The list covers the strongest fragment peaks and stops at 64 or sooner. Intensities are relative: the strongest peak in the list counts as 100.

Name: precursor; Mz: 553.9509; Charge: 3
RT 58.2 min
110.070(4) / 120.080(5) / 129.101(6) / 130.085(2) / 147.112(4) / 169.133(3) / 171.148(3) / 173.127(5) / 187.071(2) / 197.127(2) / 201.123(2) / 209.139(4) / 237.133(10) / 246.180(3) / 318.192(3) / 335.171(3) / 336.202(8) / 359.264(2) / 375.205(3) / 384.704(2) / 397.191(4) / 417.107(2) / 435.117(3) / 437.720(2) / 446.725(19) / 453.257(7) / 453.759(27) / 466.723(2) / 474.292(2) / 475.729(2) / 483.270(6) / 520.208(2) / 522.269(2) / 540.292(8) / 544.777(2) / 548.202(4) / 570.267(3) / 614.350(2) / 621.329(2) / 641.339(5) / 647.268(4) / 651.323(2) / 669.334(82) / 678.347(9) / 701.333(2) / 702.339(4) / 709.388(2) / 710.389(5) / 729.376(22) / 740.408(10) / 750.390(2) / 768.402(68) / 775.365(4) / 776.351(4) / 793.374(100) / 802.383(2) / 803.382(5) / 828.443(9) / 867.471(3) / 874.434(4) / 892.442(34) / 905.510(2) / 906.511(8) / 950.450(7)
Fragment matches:
| m/z | ion |
|---|---|
| 147.112 | y1 +K |
| 246.180 | y2 +V |
| 359.264 | y3 +I |
| 474.292 | y4 +D |
| 621.329 | y5 +M[Oxidation] |
| 678.347 | y6 +G |
| 793.374 | y7 +D |
| 397.191 | y7(2+) |
| 892.442 | y8 +V |
| 446.725 | y8(2+) |
| 237.133 | b2 +HV |
| 336.202 | b3 +V |
| 483.270 | b4 +F |
| 540.292 | b5 +G |
| 669.334 | b6 +E |
| 335.171 | b6(2+) |
| 768.402 | b7 +V |
| 384.704 | b7(2+) |
| 867.471 | b8 +V |
| 129.101 | y1-H2O |
| 130.085 | y1-NH3 |
| 614.350 | y6-CH4SO |
| 729.376 | y7-CH4SO |
| 775.365 | y7-H2O |
| 776.351 | y7-NH3 |
| 828.443 | y8-CH4SO |
| 874.434 | y8-H2O |
| 437.720 | y8-H2O(2+) |
| 318.192 | b3-H2O |
| 651.323 | b6-H2O |
| 750.390 | b7-H2O |
| 209.139 | a2 |
| 641.339 | a6 |
| 740.408 | a7 |
| 187.071 | GE internal |
| 435.117 | DGM[Oxidation]D internal |
| 110.070 | imm H |
| 120.080 | imm F |
Candidate peptides:
1. HVVFGEVVDGM[Oxidation]DIVK	99%
Calculated monoisotopic mass: 1658.8338 Da
Error: -1.8 ppm
Share of listed intensity explained: 81%
Cleavages seen: 13 of 14
Observed mass: 1658.831 Da

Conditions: Species listed for the study: Yarrowia lipolytica and Rhodotorula toruloides. The sample: strain: IFO0880; material: cells; method: label-free data-dependent acquisition, Orbitrap Fusion Lumos. The protease here was trypsin. Fragmentation: HCD.